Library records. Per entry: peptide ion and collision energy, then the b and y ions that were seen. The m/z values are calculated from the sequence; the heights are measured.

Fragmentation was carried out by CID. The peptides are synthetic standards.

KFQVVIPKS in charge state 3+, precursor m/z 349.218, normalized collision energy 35
106.050	1	y1+
117.576	1	y2++
166.102	5	y3++
202.618	1	b3++
222.644	8	y4++
234.145	2	y2+
252.152	5	b4++
272.179	5	y5++
276.171	1	b2+
301.687	76	b5++
321.713	2	y6++
331.198	89	y3+
358.229	44	b6++
404.229	10	b3+
444.282	100	y4+
459.276	1	y8++
470.803	1	b8++
503.298	67	b4+
543.350	13	y5+
602.366	58	b5+
642.419	1	y6+
715.450	2	b6+
812.503	1	b7+

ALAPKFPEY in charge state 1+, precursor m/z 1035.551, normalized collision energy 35
311.124	1	y2+
353.218	1	b4+
408.177	11	y3+
481.313	9	b5+
555.245	14	y4+
628.382	97	b6+
683.340	3	y5+
725.434	2	b7+
780.393	100	y6+
851.430	16	y7+
854.477	13	b8+
964.514	1	y8+

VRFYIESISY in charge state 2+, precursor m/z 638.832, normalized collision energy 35
182.081	3	y1+
256.177	2	b2+
269.113	53	y2+
340.200	1	b5++
382.197	3	y3+
403.245	1	b3+
404.721	1	b6++
448.237	3	b7++
469.229	7	y4+
504.779	13	b8++
548.295	66	b9++
566.309	6	b4+
589.298	1	y9++
598.272	11	y5+
679.393	21	b5+
711.356	4	y6+
808.435	21	b6+
874.419	1	y7+
895.467	14	b7+
1008.551	100	b8+
1021.488	2	y8+
1095.583	21	b9+
1177.589	1	y9+